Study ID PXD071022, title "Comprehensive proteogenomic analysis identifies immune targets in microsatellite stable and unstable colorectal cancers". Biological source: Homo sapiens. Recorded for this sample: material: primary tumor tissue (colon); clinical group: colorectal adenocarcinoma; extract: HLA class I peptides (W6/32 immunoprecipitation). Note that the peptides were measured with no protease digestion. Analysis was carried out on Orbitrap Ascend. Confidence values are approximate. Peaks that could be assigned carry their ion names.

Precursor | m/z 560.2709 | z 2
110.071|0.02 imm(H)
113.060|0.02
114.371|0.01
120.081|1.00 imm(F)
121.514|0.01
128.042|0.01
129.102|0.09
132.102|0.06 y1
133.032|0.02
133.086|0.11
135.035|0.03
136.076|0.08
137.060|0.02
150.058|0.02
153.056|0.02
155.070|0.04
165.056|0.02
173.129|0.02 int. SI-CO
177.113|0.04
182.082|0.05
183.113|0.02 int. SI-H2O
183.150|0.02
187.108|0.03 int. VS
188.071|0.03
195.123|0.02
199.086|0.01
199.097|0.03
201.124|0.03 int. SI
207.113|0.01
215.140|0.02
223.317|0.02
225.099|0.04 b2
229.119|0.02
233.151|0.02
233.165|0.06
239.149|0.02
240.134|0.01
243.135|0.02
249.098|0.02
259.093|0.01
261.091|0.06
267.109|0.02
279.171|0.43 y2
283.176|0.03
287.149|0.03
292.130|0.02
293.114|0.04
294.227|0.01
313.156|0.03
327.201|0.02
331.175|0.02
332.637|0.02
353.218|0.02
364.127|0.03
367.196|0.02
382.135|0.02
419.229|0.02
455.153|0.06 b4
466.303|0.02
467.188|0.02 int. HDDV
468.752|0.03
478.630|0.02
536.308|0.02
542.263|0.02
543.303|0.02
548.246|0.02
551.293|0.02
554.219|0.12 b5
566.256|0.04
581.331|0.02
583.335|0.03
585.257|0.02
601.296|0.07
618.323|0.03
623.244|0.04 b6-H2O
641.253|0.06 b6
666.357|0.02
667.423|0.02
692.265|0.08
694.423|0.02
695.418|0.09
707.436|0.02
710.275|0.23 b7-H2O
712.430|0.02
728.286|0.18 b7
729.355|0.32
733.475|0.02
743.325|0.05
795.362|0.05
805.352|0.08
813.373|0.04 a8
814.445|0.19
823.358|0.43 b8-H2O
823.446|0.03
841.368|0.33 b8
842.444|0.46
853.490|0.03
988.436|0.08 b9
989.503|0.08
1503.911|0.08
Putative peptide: SHDDVSSIFL, probability 99%
Modified residues: none
Molecular formula: C49H74N12O18
Monoisotopic mass: 1118.5244 Da
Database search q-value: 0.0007
Source protein: Ras-specific guanine nucleotide-releasing factor 2 (RASGRF2, O14827)
Organism: Homo sapiens